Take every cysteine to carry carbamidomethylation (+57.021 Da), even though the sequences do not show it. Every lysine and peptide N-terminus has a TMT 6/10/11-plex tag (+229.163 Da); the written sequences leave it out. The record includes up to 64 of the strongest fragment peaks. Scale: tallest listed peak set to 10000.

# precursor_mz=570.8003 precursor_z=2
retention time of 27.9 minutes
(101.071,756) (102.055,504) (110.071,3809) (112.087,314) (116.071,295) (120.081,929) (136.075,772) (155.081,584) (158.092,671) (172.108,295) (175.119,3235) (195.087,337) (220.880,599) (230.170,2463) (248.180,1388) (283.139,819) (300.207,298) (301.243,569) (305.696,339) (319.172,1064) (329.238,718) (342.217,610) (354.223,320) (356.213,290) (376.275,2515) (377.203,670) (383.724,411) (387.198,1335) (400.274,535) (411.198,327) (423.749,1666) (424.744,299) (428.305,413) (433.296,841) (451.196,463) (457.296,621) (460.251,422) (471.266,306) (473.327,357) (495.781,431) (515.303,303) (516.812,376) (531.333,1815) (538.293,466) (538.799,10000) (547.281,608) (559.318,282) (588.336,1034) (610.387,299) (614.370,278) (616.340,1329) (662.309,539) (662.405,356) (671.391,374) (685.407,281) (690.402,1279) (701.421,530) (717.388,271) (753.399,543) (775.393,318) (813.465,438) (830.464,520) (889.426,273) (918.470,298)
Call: VVFDM[Oxidation]ER, probability 90%
Modified residues: oxidation on M5
Elemental formula: C47[13C]4H82N11[15N]O15S
Intensity explained: 41%
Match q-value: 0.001
Organism: Oceanidesulfovibrio marinus
Order taken from the database: F3-D4, M5-E6
Fragment matches:
175.119 y1
451.196 y3
329.238 b1
428.305 b2
690.402 b4
158.092 y1-NH3
387.198 y3-CH4SO
301.243 a1
662.405 a4
538.799 precursor-CH4SO²⁺
102.055 immonium E
112.087 immonium R-NH3
120.081 immonium F
230.170 tag ion

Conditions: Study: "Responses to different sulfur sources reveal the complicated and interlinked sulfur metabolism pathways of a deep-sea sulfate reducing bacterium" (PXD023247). The sample derives from Oceanidesulfovibrio marinus. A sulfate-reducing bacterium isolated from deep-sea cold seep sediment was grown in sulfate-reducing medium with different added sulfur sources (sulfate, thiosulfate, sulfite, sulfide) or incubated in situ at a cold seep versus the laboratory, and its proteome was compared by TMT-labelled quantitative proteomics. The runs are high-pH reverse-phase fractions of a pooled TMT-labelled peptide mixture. Conditions of this sample: run type: fraction series; strain: CS1; material: cells. Proteins were digested with trypsin. Mass spectrometer: Q Exactive Plus. Fragmentation method: HCD.